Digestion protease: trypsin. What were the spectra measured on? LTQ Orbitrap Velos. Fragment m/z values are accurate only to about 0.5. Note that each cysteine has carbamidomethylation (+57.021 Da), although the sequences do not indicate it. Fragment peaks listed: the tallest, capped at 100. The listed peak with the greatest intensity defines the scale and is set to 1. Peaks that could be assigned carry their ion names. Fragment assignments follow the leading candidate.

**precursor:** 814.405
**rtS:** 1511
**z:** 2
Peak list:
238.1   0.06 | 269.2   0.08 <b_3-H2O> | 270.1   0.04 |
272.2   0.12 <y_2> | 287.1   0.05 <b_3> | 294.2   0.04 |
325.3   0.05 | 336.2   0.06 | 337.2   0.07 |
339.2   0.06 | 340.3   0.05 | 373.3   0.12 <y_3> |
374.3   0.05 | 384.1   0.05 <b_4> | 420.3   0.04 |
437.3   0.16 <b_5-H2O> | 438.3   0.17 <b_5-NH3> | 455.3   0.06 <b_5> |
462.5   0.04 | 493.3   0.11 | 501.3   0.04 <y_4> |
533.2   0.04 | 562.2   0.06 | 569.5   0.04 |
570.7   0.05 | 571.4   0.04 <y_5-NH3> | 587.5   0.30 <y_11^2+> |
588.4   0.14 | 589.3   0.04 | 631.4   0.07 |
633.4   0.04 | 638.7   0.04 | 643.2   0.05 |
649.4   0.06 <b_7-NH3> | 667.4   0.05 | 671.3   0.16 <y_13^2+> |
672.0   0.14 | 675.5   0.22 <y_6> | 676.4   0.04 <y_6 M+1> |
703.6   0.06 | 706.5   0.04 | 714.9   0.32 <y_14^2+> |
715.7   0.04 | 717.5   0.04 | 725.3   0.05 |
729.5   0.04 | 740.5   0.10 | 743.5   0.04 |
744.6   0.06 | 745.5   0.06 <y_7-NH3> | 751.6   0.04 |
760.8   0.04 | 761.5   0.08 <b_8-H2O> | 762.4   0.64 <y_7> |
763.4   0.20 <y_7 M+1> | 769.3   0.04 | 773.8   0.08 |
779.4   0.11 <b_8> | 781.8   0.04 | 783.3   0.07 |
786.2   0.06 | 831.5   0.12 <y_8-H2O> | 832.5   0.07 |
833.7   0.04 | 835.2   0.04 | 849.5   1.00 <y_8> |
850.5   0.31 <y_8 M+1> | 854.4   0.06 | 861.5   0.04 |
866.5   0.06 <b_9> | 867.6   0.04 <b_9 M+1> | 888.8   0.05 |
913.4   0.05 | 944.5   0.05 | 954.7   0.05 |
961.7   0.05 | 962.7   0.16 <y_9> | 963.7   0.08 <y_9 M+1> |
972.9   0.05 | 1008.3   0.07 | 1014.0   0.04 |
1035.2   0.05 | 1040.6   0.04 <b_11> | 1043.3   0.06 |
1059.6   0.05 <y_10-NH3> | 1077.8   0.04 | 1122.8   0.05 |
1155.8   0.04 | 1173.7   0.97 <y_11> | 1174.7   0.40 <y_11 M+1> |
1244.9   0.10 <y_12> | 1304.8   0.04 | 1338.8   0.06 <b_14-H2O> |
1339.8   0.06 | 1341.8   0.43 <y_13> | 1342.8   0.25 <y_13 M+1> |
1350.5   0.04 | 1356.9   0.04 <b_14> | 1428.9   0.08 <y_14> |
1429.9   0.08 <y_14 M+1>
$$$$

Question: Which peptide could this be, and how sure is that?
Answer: QASPAPNISSSSQTPR, probability 0.99

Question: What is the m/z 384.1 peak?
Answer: Ion: b_4. m/z: 384.1. Corresponds to the first 4 residues (QASP), charge 1+.

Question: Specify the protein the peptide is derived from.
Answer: Lipase maturation factor 2 (LMF2, A0AC11BBH3), residues 708 to 723; number of other genes with the same peptide: 1.

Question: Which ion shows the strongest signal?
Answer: You are looking at y_8 at m/z 849.5, which corresponds to the last 8 residues (SSSSQTPR), charge 1+.

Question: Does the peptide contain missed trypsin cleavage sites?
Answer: No missed sites.